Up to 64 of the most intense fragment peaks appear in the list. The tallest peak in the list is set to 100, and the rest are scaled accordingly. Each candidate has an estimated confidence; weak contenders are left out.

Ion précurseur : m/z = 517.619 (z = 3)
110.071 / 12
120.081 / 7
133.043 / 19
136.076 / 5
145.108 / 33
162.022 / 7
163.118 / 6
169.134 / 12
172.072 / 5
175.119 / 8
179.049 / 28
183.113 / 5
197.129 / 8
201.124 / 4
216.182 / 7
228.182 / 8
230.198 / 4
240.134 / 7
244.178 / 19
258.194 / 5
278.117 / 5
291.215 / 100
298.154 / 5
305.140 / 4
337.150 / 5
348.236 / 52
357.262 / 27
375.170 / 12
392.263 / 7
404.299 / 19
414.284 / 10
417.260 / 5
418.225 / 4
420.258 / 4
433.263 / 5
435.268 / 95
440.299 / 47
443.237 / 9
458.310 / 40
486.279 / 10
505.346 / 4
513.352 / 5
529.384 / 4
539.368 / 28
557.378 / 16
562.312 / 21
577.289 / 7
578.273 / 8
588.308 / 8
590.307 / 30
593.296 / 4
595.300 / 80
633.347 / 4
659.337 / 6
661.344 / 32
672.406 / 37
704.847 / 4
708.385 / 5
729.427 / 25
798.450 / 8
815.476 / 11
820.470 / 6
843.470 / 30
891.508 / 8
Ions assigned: 133.043 [immonium C(cam)], 145.108 [whole tag], 172.072 [internal GN], 183.113 [internal TV-H2O], 201.124 [internal TV], 216.182 [a1], 244.178 [b1], 291.215 [y1], 298.154 [y4²⁺], 348.236 [y2], 357.262 [b2], 417.260 [y3-H2O], 435.268 [y3], 440.299 [b3-H2O], 458.310 [b3], 529.384 [a4], 539.368 [b4-H2O], 557.378 [b4], 577.289 [y4-H2O], 578.273 [y4-NH3], 595.300 [y4], 672.406 [b5], 708.385 [y5], 729.427 [b6], 815.476 [a7], 843.470 [b7]
Peptide candidates:
1. [iTRAQ4plex]-VITVDGNIC[Carbamidomethyl]SGK[iTRAQ4plex]	near certain, 99%
Theoretical neutral mass: 1549.8378 Da | Cleavages seen: 11 of 11 | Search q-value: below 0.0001 | Source protein: NADH dehydrogenase [ubiquinone] 1 alpha subcomplex subunit 10, mitochondrial (Ndufa10, Q99LC3) | Residues: 59-70 | Residues whose order the peaks leave open: none

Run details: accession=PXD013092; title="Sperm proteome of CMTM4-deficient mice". Material from Mus musculus was analysed. Recorded for this sample: material: sperm; itraq mix: Cmtm4 knockout and wild type. Enzyme: trypsin. These spectra were measured on Q Exactive.